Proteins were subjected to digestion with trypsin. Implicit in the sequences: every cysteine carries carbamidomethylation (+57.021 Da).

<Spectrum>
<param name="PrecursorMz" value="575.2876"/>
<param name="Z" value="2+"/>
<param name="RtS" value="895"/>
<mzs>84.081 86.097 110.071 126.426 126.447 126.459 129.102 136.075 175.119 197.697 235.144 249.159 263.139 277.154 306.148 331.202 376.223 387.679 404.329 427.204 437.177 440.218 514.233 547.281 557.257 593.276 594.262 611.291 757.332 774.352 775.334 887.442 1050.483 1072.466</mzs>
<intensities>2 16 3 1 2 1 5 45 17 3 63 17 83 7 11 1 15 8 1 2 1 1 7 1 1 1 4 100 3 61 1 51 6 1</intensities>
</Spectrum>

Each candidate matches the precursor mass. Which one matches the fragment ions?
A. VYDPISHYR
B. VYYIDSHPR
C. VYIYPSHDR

Best fit: C
b and y ion matches: 4 for A, 6 for B and 10 for C.

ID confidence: 99%
Assignments:
611.291 → y5
263.139 → b2
235.144 → a2
774.352 → y6
887.442 → y7
136.075 → imm Y
249.159 → int(YI-28)
175.119 → y1
86.097 → imm L/I
376.223 → b3
306.148 → y5^2+
387.679 → y6^2+
277.154 → int(YI)
514.233 → y4
594.262 → y5-17
110.071 → imm H
757.332 → y6-17
427.204 → y3
593.276 → y5-18
440.218 → int(YIY)
437.177 → int(PSHD)